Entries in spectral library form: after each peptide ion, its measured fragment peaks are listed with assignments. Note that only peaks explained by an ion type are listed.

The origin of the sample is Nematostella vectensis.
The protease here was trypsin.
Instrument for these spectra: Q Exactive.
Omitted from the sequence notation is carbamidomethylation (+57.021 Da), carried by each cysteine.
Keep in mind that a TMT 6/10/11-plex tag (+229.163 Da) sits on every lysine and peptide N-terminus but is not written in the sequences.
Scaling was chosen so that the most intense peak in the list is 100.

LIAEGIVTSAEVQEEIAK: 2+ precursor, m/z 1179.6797
230.169 100% (cleaved tag)
258.107 5% (internal QE)
315.258 33% (a1)
343.253 95% (b1)
376.274 57% (y1)
428.342 13% (a2)
447.311 52% (y2)
456.337 63% (b2)
527.373 42% (b3)
560.394 27% (y3)
628.420 10% (a4)
656.416 47% (b4)
689.436 21% (y4)
713.437 54% (b5)
798.526 18% (a6)
818.478 15% (y5)
826.521 52% (b6)
925.588 36% (b7)
946.537 17% (y6)
1008.626 5% (b8-H2O)
1026.637 14% (b8)
1045.604 12% (y7)
1095.657 7% (b9-H2O)
1166.694 8% (b10-H2O)
1174.647 7% (y8)
1245.683 7% (y9)
1313.746 10% (b11)
1332.716 10% (y10)
1433.764 14% (y11)
1532.832 9% (y12)
Probability: 99%

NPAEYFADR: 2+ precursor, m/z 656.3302
112.087 9% (imm(R-NH3))
120.080 31% (imm(F))
136.075 23% (imm(Y))
158.092 13% (y1-NH3)
169.096 5% (internal PA)
175.118 100% (y1)
230.169 64% (cleaved tag)
273.118 10% (y2-NH3)
290.145 4% (y2)
298.138 11% (internal PAE)
316.217 29% (a1)
344.155 7% (y3-NH3)
344.211 57% (b1)
441.264 5% (b2)
461.201 5% (internal PAEY)
508.249 4% (y4)
512.301 8% (b3)
613.349 6% (a4)
641.343 38% (b4)
671.311 19% (y5)
776.410 5% (a5)
800.353 5% (y6)
804.405 25% (b5)
871.391 5% (y7)
968.442 53% (y8)
1137.535 12% (b8)
Probability: 99%

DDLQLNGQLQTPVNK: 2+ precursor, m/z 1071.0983
230.169 95% (cleaved tag)
345.195 18% (b1)
376.275 38% (y1)
460.223 57% (b2)
490.317 40% (y2)
573.307 20% (b3)
673.370 13% (a4)
686.438 100% (y4)
701.363 50% (b4)
787.485 24% (y5)
814.448 25% (b5)
915.542 10% (y6)
928.489 24% (b6)
1028.630 15% (y7)
1113.570 30% (b8)
1213.716 12% (y9)
1226.652 15% (b9)
1327.751 12% (y10)
1354.716 17% (b10)
1455.761 10% (b11)
Probability: 99%

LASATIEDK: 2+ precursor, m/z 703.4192
230.169 100% (cleaved tag)
315.258 23% (a1)
343.253 39% (b1)
376.274 68% (y1)
386.295 5% (a2)
414.290 24% (b2)
473.327 4% (a3)
491.301 17% (y2)
501.321 18% (b3)
544.364 5% (a4)
572.358 14% (b4)
620.343 17% (y3)
655.395 5% (b5-H2O)
673.406 18% (b5)
694.411 14% (parent-H2O++)
733.426 11% (y4)
758.492 3% (a6)
768.478 5% (b6-H2O)
786.490 9% (b6)
834.475 13% (y5)
905.513 9% (y6)
915.531 12% (b7)
992.542 20% (y7)
1030.558 27% (b8)
1063.580 26% (y8)
Probability: 99%

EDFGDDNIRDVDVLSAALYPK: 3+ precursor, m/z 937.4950
136.075 8% (imm(Y))
230.169 28% (cleaved tag)
331.216 4% (a1)
359.211 8% (b1)
376.274 14% (y1)
473.327 100% (y2)
474.238 25% (b2)
636.390 22% (y3)
749.472 8% (y4)
820.509 5% (y5)
908.379 14% (b6)
978.579 6% (y7)
1022.414 5% (b7)
1135.506 5% (b8)
1169.114 5% (y19++)
1169.605 10% (y19++ 13C)
1190.731 7% (y9)
1406.634 10% (b10)
1620.728 41% (b12)
1719.795 6% (b13)
1832.876 7% (b14)
1901.902 4% (b15-H2O)
1903.077 9% (y15)
1919.912 8% (b15)
1972.937 5% (b16-H2O)
1990.948 12% (b16)
2018.110 5% (y16)
2061.985 24% (b17)
2175.070 13% (b18)
Probability: 99%